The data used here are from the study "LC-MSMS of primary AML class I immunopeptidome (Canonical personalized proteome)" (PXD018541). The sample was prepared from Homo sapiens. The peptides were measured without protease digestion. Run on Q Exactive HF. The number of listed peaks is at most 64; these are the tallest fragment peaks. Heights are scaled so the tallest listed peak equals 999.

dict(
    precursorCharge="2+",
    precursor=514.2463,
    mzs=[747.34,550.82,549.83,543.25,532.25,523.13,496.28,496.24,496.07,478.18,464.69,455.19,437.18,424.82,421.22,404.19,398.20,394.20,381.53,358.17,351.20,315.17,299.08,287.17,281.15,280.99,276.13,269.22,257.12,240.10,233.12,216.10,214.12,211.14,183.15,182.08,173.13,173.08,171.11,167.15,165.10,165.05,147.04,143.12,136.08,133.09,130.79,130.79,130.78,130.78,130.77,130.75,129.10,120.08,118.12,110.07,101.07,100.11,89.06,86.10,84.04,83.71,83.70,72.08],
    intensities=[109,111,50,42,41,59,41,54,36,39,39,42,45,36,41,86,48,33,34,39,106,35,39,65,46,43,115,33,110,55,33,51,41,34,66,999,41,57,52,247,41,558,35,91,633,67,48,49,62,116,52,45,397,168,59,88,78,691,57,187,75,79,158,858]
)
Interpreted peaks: 182.08 (y1), 281.15 (y2), 496.24 (y5), 276.13 (b2), 404.19 (b3), 532.25 (b4), 747.34 (b7), 214.12 (internal GGV), 216.10 (internal TGG), 358.17 (internal QQT), 72.08 (imm V), 84.04 (imm Q-17), 101.07 (imm Q), 120.08 (imm F), 136.08 (imm Y)
Peptide: FQQQTGGVY
Match probability: 99%
PTMs: none
Theoretical neutral mass: 1026.4771 Da
Explained intensity: 42%
Bond coverage: 5 of 8
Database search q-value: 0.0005
Protein match: Small ubiquitin-related modifier 2 (SUMO2, P61956)
Location: 87-95
Observed mass: 1026.478 Da